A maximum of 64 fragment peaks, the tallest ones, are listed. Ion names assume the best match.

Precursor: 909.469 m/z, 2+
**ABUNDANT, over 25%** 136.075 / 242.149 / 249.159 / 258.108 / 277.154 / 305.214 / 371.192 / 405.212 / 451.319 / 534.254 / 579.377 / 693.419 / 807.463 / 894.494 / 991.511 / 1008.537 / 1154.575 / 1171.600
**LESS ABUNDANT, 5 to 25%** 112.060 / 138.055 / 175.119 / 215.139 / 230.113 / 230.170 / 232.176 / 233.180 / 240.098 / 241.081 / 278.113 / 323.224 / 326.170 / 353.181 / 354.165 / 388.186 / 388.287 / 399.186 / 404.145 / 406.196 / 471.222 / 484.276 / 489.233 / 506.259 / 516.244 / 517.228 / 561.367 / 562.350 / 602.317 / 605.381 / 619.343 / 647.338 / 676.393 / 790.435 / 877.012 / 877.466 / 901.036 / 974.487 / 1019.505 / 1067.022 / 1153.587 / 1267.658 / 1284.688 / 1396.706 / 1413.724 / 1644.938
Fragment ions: immonium Y at 136.075, int(QE-CO) at 230.113, int(QE-H2O) at 240.098, int(LQ) at 242.149, a2 at 249.159, int(QE) at 258.108, b2 at 277.154, int(YN) at 278.113, cleaved tag at 305.214, int(LQE-H2O) at 353.181, int(LQE) at 371.192, b3-NH3 at 388.186, b3 at 405.212, int(EIY) at 406.196, y1 at 451.319, int(LQEI) at 484.276, a4 at 506.259, b4-H2O at 516.244, b4-NH3 at 517.228, b4 at 534.254, y2-H2O at 561.367, y2-NH3 at 562.350, y2 at 579.377, a5 at 619.343, b5 at 647.338, y3-NH3 at 676.393, y3 at 693.419, y4-NH3 at 790.435, y4 at 807.463, y5-NH3 at 877.466, y5 at 894.494, y6-NH3 at 991.511, y6 at 1008.537, y7-H2O at 1153.587, y7-NH3 at 1154.575, y7 at 1171.600, y8-NH3 at 1267.658, y8 at 1284.688, y9-NH3 at 1396.706, y9 at 1413.724
Candidate peptides:
  YLQEIYNSNNQK(+304.21) (confidence 99%)
PTMs: a TMTpro tag on K12; Bonds covered: 10 of 11; From protein: Fibrinogen gamma chain (FGG, P02679); Position in protein: 135-146

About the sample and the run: Biological source: Homo sapiens. Digested with trypsin. Acquisition details: instrument Orbitrap Exploris 480, fragmentation HCD.